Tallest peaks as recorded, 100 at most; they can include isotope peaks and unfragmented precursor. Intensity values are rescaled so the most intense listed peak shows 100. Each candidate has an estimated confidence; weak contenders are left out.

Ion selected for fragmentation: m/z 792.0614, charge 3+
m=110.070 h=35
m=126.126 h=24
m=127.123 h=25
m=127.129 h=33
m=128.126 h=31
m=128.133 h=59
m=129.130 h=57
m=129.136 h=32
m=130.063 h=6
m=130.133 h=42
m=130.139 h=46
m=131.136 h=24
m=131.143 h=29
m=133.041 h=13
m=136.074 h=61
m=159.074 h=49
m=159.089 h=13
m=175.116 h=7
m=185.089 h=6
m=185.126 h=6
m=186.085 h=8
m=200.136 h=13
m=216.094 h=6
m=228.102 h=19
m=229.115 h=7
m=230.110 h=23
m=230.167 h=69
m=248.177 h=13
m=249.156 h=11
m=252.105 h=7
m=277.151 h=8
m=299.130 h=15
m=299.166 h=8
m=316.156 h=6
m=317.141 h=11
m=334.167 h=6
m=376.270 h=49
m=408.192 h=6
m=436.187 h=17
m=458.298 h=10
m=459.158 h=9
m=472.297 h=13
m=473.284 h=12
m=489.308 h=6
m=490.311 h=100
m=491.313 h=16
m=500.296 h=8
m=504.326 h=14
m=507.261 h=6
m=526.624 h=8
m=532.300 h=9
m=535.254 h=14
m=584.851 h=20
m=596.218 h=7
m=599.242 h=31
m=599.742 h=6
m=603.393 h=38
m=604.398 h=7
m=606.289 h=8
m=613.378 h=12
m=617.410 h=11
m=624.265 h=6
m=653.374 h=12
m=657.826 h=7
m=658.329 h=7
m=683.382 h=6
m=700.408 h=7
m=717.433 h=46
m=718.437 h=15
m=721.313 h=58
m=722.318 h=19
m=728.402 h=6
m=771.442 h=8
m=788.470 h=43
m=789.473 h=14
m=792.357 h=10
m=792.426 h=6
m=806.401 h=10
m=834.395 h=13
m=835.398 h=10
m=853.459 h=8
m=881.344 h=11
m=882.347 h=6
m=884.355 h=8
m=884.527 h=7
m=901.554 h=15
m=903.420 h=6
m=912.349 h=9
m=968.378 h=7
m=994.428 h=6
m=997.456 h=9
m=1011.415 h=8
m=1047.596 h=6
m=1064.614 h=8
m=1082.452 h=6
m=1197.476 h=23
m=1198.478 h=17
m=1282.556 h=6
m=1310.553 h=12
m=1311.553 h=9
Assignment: TGASC[Carbamidomethyl]PSGGHVADIYLANINK[TMT6plex]
Conf.: 99%
Other contenders: n/a
Modifications: carbamidomethylation on C5 and a TMT 6/10/11-plex tag on K21
Elemental formula: C99[13C]4H165N28[15N]O33S
Monoisotopic mass: 2373.1950 Da
Precursor mass error: -13.7 ppm
Cleavages seen: 14 of 20
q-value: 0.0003
From protein: SLIT-ROBO Rho GTPase-activating protein 2 (Srgap2, Q91Z67)
Position in protein: 816-836
Measured neutral mass: 2373.162 Da
Peak assignments: Imm-H at 110.07; reporter ion at 126.13; reporter ion at 127.12; reporter ion at 127.13; reporter ion at 128.13; reporter ion at 128.13; reporter ion at 129.13; reporter ion at 129.14; reporter ion at 130.13; reporter ion at 130.14; reporter ion at 131.14; reporter ion at 131.14; Imm-C(cam) at 133.04; Imm-Y at 136.07; b2 at 159.07; PS internal at 185.09; LA internal at 185.13; AN internal at 186.09; GAS internal at 216.09; DI internal at 229.12; b3 at 230.11; cleaved tag at 230.17; IY-28 internal at 249.16; GGH internal at 252.11; IY internal at 277.15; b4-18 at 299.13; LAN internal at 299.17; b4 at 317.14; y1 at 376.27; PSGGH internal at 436.19; b5-18 at 459.16; y2-17 at 473.28; y2 at 490.31; y2 isotope at 491.31; PSGGHV internal at 535.25; b13^2+ at 599.24; b13^2+ isotope at 599.74; y3 at 603.39; y3 isotope at 604.40; y4-17 at 700.41; y4 at 717.43; y4 isotope at 718.44; y5-17 at 771.44; y5 at 788.47; y5 isotope at 789.47; a10 at 884.36; y6-17 at 884.53; y6 at 901.55; b10 at 912.35; b11 at 1011.42; y7-17 at 1047.60; y7 at 1064.61; b12 at 1082.45; b13 at 1197.48; b13 isotope at 1198.48; a14 at 1282.56; b14 at 1310.55; b14 isotope at 1311.55

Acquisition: The specimen is from Mus musculus. The sample: run type: fraction series; material: striatum; mixed conditions: vehicle + L-dopa and sitagliptin + L-dopa; fraction: fraction 09. Enzyme: trypsin. Acquisition: HCD on Orbitrap Exploris 240.